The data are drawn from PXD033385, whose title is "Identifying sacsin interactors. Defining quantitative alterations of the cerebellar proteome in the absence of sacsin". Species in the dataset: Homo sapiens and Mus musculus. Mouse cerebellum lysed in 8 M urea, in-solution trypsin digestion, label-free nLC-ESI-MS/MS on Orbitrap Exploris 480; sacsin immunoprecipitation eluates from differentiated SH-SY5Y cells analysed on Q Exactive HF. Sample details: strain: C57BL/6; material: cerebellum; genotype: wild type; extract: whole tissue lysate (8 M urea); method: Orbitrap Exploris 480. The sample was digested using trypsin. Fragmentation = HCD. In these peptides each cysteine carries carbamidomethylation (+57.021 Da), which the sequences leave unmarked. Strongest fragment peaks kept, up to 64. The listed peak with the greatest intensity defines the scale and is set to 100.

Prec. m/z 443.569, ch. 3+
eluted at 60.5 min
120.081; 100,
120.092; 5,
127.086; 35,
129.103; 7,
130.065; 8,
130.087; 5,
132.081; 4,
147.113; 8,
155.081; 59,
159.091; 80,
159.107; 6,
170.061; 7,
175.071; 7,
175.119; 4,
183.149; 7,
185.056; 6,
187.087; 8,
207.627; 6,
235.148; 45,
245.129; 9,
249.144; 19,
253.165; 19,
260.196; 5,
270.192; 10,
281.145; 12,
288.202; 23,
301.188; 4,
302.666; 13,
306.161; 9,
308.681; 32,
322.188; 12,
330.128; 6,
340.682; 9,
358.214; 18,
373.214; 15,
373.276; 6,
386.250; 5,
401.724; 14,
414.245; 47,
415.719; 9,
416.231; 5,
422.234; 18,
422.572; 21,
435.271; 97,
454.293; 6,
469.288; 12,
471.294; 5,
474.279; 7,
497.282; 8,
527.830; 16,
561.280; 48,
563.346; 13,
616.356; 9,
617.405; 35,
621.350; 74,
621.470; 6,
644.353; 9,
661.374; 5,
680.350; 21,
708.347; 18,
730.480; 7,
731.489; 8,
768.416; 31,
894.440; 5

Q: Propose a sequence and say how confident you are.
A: IRSGM[Oxidation]FWLRF
ID confidence: 0.99

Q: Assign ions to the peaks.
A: 120.081 [imm F], 127.086 [b2-NH3^2], 159.091 [imm W], 207.627 [b4^2], 253.165 [b2-NH3], 270.192 [b2], 281.145 [b5^2], 302.666 [y4-NH3^2], 322.188 [y2], 386.250 [a4], 414.245 [b4], 422.234 [parent-CH4SO^3], 422.572 [parent-CH4SO^3 iso1], 435.271 [y3], 497.282 [b5-CH4SO], 561.280 [b5], 621.350 [y4], 644.353 [b6-CH4SO], 680.350 [a6], 708.347 [b6], 768.416 [y5], 894.440 [b7]